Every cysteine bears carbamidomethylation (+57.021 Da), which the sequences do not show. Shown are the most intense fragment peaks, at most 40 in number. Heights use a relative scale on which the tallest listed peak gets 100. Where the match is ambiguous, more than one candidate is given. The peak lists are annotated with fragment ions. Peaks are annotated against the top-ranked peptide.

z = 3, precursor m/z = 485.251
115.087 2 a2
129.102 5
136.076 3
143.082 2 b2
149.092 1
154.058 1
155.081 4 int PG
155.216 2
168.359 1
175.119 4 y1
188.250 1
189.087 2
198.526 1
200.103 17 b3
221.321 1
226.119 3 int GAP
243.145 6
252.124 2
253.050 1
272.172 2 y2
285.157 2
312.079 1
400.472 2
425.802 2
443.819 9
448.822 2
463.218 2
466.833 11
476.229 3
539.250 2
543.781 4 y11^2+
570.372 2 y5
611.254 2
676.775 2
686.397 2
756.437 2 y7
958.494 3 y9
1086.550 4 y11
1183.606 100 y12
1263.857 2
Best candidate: AAGAPGASDADGLKPR, firm, 99%
Modifications: none | Formula: C60H100N20O22 | Intensity explained: 67% | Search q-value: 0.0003 | Protein: Beta/gamma crystallin domain-containing protein 1 (CRYBG1, Q9Y4K1) | Protein positions: 610-625 | Residues the ladder does not order: G6-A7, S8-D9, A10-D11, G12-K14

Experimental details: Organism: Homo sapiens. Conditions of this sample: strain: Jurkat T cells with Raji B cells; material: cell lysate; extract: Strep-Tactin affinity purification of PD-1 complexes. The protein sample was treated with trypsin for digestion. The mass spectrometer was Orbitrap Fusion Lumos. These are deconvoluted peaks, so an ion of higher charge, the precursor included, can appear at its 1+ m/z.